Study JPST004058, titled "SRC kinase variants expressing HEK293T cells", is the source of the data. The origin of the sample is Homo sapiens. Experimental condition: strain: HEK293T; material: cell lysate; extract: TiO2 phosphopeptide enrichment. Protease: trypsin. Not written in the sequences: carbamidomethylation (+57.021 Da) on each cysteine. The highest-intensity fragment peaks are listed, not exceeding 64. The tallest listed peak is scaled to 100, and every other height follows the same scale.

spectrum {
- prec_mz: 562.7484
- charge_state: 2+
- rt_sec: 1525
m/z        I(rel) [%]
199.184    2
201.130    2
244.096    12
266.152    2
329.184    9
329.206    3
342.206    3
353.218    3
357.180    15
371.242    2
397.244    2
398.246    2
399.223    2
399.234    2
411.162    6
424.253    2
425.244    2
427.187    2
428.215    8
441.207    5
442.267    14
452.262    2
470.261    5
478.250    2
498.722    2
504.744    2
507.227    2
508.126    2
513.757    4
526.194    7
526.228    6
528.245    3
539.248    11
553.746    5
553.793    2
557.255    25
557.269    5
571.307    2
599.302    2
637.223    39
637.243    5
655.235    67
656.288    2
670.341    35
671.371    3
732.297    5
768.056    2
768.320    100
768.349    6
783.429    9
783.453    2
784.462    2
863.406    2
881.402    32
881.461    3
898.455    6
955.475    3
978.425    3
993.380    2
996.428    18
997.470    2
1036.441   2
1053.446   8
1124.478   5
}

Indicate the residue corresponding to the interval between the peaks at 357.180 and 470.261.
The peaks are 113.081 apart, matching leucine or isoleucine (L/I) with residue mass 113.084.

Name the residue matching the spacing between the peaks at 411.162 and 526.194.
The separation is 115.032, consistent with aspartate (D) at residue mass 115.027.

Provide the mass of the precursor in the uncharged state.
1123.482 Da, obtained as 2 × (m/z − 1.00728).

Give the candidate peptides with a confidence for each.
AGDLLEDS(ph)PK, near certain, 99%

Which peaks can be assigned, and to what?
y3 411.162, y4 526.194, y5 655.235, y6 768.320, y7 881.402, y7(2+) 441.207, y8 996.428, y8(2+) 498.722, y9 1053.446, b3 244.096, b4 357.180, b5 470.261, b6 599.302, y4-H3PO4 428.215, y5-H3PO4 557.255, y5-H2O 637.223, y6-H3PO4 670.341, y7-H3PO4 783.429, y7-H2O 863.406, y8-H3PO4 898.455, y8-H2O 978.425, y9-H3PO4 955.475, y9-NH3 1036.441, a4 329.184, a5 442.267, a6 571.307, precursor-H3PO4(2+) 513.757, precursor-H2O(2+) 553.746, DLL internal 342.206, GDLL internal 399.223

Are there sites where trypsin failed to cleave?
None were missed.

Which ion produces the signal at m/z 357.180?
The peak at m/z 357.180 belongs to b4, i.e. the first 4 residues (AGDL), charge 1+.